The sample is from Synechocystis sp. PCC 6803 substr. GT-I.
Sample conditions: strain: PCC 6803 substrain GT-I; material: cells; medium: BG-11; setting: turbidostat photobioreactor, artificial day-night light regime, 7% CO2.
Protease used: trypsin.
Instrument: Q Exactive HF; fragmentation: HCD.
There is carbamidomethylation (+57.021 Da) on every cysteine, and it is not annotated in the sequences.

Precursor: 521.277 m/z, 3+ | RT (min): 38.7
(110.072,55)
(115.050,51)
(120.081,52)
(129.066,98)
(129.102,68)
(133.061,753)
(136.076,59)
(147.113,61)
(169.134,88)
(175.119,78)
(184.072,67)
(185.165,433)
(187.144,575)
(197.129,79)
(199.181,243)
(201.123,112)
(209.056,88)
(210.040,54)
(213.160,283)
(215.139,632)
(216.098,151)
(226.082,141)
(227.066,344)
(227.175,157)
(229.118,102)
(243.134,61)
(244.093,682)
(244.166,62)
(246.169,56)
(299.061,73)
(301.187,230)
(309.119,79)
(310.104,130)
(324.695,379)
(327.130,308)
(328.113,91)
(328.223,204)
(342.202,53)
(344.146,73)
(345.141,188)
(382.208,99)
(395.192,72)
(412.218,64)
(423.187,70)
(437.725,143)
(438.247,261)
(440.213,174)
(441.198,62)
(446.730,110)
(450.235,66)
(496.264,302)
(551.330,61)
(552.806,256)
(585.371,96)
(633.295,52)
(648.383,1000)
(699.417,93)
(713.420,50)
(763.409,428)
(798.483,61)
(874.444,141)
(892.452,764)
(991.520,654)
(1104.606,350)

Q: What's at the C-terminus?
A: K = lysine.

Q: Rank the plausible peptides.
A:
1. DQTIIVEDPIHGPK, probability 99%

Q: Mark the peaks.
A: 110.072 (H immonium), 129.102 (y1-H2O), 147.113 (y1), 185.165 (internal IV-CO), 187.144 (internal TI-CO), 197.129 (internal TI-H2O), 199.181 (internal II-CO), 201.123 (internal VE-CO), 213.160 (internal IV), 215.139 (internal TI), 216.098 (a2), 226.082 (b2-H2O), 227.066 (b2-NH3), 227.175 (internal II), 229.118 (internal VE), 244.093 (b2), 244.166 (y2), 301.187 (y3), 324.695 (y6++), 327.130 (b3-H2O), 328.113 (b3-NH3), 328.223 (internal TII), 342.202 (internal IVE), 344.146 (internal VED), 345.141 (b3), 382.208 (y7++), 437.725 (y8-H2O++), 438.247 (y4), 440.213 (b4-H2O), 441.198 (b4-NH3), 446.730 (y8++), 496.264 (y9++), 551.330 (y5), 552.806 (y10++), 648.383 (y6), 763.409 (y7), 874.444 (y8-H2O), 892.452 (y8), 991.520 (y9), 1104.606 (y10)

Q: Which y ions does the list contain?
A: y1, y2, y3, y4, y5, y6, y7, y8, y9 and y10.

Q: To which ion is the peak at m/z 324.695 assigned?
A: Assignment for m/z 324.695: y6++, i.e. the last 6 residues (PIHGPK), charge 2+.